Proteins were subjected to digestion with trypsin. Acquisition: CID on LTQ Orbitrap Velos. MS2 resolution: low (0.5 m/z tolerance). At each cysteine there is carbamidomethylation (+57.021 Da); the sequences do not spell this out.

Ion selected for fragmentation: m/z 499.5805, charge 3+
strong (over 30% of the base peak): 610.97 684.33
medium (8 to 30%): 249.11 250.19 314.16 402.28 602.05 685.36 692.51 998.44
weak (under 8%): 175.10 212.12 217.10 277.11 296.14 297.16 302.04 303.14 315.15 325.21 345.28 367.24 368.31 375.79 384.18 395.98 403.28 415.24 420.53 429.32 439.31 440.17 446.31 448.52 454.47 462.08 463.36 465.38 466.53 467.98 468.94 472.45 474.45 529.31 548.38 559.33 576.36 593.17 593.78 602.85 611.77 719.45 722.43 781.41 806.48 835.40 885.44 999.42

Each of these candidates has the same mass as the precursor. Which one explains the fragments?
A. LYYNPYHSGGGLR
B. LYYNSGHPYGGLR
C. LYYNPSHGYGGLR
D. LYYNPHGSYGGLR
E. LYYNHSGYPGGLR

LYYNHSGYPGGLR, choice E. Matches (b and y ions) = 11 for A, 13 for B, 12 for C, 12 for D and 16 for E.

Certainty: 99%
Annotated peaks: a2 249.11 | y5²⁺ 250.19 | b2 277.11 | y4 402.28 | y4 isotope 403.28 | y9-H2O²⁺ 463.36 | y9²⁺ 472.45 | y10²⁺ 529.31 | y11-H2O²⁺ 602.05 | y11²⁺ 610.97 | y12²⁺ 692.51 | b7 835.40 | b8 998.44 | b8 isotope 999.42